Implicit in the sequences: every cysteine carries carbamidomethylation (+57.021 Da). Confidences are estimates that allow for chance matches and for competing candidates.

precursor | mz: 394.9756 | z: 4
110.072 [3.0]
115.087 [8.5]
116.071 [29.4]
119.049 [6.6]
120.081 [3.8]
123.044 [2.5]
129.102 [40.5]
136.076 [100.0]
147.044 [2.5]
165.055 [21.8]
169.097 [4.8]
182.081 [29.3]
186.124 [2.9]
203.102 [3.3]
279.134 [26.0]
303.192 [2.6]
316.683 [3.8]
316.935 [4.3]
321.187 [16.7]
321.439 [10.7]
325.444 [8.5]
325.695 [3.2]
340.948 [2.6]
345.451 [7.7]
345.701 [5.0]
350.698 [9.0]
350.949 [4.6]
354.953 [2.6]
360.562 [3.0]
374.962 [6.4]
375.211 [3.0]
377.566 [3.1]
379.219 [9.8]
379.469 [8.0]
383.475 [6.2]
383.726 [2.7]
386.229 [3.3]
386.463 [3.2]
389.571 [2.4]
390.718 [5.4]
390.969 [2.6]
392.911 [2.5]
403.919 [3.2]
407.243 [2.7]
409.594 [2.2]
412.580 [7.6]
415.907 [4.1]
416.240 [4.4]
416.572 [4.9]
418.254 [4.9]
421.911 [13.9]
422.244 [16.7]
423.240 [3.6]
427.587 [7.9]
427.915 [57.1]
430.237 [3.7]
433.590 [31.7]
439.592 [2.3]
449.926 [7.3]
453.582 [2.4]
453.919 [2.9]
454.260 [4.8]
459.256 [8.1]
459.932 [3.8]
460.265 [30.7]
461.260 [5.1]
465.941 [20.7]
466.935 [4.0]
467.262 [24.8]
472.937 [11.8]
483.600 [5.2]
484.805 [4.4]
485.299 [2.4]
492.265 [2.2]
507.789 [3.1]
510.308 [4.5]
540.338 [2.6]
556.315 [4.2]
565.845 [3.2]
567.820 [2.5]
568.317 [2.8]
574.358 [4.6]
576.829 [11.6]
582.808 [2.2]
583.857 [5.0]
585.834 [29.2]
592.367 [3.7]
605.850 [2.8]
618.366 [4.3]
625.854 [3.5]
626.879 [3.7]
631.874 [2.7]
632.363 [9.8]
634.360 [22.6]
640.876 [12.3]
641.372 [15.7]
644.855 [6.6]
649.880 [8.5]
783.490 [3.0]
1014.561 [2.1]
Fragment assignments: 182.081 y1 | 279.134 y2 | 582.808 y10++ | 483.600 y13+++ | 186.124 b2 | 783.490 b7 | 484.805 b9++ | 592.367 b11++ | 649.880 b12++ | 433.590 b12+++ | 465.941 b13+++ | 169.097 b2-NH3 | 510.308 b5-H2O | 540.338 b10-NH3++ | 583.857 b11-NH3++ | 640.876 b12-H2O++ | 641.372 b12-NH3++ | 390.718 parent-NH3++++ | 136.076 imm(Y) | 390.969 parent-NH3++++ isotope
Best match: KGVKDRVKGKSDPY (confidence 0.99)
Mods: none
Intensity explained: 32%
Bond coverage: 8 of 13
Species: Homo sapiens
Precursor neutral mass: 1575.873 Da
Residues the ladder does not order: V3-K4, D5-V7, K8-G9, K10-S11

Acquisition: In terms of species, the sample is from Homo sapiens. Sample details: material: prefrontal cortex, sarkosyl-insoluble filament extract; clinical group: FTLD-TDP type C; extract: sarkosyl-insoluble, chymotrypsin digest; fraction: 4. Protein digestion was performed with chymotrypsin. Acquisition: HCD on Q Exactive Plus.